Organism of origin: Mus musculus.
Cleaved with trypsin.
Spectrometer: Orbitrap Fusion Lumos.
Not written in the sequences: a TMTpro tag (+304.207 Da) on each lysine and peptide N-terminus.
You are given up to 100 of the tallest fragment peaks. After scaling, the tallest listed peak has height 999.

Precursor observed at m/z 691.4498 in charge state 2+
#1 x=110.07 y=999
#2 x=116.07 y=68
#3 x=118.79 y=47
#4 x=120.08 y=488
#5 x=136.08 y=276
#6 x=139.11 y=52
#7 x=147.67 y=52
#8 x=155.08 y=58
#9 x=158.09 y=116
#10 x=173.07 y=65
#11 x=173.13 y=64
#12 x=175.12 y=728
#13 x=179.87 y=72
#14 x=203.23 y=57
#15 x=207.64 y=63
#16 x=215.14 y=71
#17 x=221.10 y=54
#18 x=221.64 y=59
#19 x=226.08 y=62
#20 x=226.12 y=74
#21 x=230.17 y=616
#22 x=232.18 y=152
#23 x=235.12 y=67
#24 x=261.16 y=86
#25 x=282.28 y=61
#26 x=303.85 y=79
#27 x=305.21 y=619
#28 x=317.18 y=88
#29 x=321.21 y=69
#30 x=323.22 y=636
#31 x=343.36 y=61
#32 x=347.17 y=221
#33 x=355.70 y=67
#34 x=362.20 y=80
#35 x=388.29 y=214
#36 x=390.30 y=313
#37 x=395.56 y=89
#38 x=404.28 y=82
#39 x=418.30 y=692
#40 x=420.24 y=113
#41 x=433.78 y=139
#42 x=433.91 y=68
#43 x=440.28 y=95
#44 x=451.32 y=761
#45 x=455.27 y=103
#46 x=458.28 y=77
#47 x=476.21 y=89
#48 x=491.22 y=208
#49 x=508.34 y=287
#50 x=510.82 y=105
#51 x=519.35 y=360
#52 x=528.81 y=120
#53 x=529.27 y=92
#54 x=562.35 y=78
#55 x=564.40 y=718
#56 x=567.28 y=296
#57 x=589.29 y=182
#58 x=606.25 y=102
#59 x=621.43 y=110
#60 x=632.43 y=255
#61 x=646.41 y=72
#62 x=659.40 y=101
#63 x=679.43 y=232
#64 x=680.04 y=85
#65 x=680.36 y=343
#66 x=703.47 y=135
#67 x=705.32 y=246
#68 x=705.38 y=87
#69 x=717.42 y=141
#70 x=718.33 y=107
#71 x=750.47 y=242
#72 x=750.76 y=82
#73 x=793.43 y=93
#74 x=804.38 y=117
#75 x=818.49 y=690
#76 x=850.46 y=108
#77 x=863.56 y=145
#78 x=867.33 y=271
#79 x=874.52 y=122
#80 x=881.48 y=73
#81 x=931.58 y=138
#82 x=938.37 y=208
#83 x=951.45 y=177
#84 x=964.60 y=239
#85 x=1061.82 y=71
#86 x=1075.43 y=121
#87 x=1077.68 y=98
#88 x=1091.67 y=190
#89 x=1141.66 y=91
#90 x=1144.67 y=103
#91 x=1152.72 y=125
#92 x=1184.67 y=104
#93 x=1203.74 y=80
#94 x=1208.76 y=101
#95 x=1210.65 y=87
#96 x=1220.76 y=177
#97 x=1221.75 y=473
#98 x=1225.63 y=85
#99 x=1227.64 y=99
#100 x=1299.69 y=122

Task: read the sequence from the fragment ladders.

Converting the precursor at m/z 691.4498 (2+) to neutral mass gives 1380.885 Da.

y ions in order from the C-terminus, measured from water plus a proton (19.018):
y1 451.32: +432.30 = K(+304.21)
y2 564.40: +113.08 = L/I
y3 679.43: +115.03 = D
y4 750.47: +71.04 = A
y5 863.56: +113.09 = L/I
y6 964.60: +101.04 = T
Delta (MH+ - last y): 417.29 = L/I with the terminal +304.21

b ions, from the N-terminus, starting at a proton (1.007):
b1 418.30: +417.29 = L/I with the terminal +304.21
b2 519.35: +101.05 = T
b3 632.43: +113.08 = L/I
b4 703.47: +71.04 = A
b5 818.49: +115.02 = D
b6 931.58: +113.09 = L/I
From the last b ion up to MH+ less water: 432.30 = K(+304.21)

LTLADLK is the matched peptide, and its calculated mass is 1380.884 Da. The mass differences alone cannot distinguish L from I.

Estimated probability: 99%
Fragment ions: 451.32 y1, 564.40 y2, 418.30 b1, 818.49 b5, 305.21 whole tag, 519.35 b2, 390.30 a1, 632.43 b3, 750.47 y4, 964.60 y6, 679.43 y3, 863.56 y5, 931.58 b6, 703.47 b4